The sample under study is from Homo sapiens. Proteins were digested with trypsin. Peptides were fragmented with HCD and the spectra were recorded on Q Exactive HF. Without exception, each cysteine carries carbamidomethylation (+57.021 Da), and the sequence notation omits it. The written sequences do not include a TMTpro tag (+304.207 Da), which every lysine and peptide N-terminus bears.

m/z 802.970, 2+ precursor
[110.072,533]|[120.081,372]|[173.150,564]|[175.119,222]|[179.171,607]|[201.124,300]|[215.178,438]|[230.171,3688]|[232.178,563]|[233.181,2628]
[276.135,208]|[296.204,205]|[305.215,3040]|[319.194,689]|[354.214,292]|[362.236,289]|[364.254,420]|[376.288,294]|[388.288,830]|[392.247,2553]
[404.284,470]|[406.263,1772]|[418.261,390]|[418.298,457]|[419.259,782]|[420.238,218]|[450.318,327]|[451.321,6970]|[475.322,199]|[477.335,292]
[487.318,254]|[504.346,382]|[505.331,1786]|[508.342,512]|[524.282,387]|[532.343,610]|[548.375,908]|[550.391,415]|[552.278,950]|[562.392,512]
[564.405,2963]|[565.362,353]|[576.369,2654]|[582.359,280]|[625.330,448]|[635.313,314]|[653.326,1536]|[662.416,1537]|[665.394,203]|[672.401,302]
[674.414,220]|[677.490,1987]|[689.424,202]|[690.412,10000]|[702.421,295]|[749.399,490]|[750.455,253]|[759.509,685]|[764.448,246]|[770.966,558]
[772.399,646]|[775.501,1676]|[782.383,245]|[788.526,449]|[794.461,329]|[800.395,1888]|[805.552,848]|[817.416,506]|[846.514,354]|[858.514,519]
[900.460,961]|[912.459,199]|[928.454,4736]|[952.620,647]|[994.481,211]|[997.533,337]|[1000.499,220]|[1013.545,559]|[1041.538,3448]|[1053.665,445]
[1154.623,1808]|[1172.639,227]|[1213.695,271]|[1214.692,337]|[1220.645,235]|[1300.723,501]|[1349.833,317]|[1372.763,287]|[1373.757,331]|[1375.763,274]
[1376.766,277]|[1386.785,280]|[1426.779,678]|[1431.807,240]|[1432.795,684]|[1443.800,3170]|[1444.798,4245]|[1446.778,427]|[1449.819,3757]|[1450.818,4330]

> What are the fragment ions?
451.32 → y1+
928.45 → b5+
1041.54 → b6+
305.22 → cleaved tag
564.41 → y2+
392.25 → b1+
677.49 → y3+
800.40 → b4+
1154.62 → b7+
653.33 → b3+
900.46 → a5+
552.28 → b2+
805.55 → y4+
952.62 → y5+
772.40 → a4+
1013.55 → a6+
788.53 → y4-NH3+
625.33 → a3+
1053.67 → y6+
364.25 → a1+
524.28 → a2+
120.08 → Imm-F
1214.69 → y7+ iso1
794.46 → p-NH3++
635.31 → b3-H2O+
1213.70 → y7+
782.38 → b4-H2O+

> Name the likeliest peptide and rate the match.
SCTFQLLK (secure)

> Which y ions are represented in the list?
y1, y2, y3, y4, y5, y6 and y7.

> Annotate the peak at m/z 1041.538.
Peak at m/z 1041.538, assigned b6+: the first 6 residues (SCTFQL), charge 1+.

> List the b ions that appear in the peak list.
b1, b2, b3, b4, b5, b6 and b7.

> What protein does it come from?
Myotubularin-related protein 5 (SBF1, O95248), residues 986 to 993.